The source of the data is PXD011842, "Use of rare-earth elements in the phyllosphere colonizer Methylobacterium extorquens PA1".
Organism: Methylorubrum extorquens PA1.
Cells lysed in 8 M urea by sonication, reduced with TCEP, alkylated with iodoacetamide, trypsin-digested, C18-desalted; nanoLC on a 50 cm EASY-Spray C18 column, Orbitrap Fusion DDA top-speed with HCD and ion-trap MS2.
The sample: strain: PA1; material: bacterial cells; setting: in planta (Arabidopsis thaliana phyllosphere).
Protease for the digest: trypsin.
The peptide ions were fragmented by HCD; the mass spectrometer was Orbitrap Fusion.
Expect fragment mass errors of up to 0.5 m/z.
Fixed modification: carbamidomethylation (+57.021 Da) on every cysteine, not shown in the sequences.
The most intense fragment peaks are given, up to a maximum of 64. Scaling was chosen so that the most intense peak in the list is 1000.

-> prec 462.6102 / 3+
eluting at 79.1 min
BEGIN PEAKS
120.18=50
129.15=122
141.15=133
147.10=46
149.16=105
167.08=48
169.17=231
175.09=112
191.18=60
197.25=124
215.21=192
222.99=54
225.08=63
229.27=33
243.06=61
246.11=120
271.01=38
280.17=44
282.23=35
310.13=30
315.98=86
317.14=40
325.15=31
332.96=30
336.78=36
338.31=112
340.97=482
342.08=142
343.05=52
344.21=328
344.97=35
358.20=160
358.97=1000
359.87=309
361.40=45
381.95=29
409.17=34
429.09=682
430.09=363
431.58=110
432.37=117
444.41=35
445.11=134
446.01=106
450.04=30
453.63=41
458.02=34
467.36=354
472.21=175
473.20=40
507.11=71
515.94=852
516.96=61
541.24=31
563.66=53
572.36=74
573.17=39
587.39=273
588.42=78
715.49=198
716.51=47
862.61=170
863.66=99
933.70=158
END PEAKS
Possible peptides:
* ELLPAFKDLLAR, probability 99%
PTMs: none | Molecular formula: C65H108N16O17 | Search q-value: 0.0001 | Observed mass: 1384.809 Da | Order not shown by the fragments: E1-L2
Assigned peaks:
- 120.18: imm. F
- 175.09: y_1
- 215.21: a_2
- 225.08: b_2-18
- 243.06: b_2
- 246.11: y_2
- 338.31: b_3-18 or y_9-18^3
- 344.21: y_9^3
- 358.20: y_6^2
- 431.58: y_7^2
- 467.36: y_8^2
- 472.21: y_4
- 473.20: y_4 isotope
- 515.94: y_9^2
- 572.36: y_10^2
- 587.39: y_5
- 588.42: y_5 isotope
- 715.49: y_6
- 716.51: y_6 isotope
- 862.61: y_7
- 863.66: y_7 isotope
- 933.70: y_8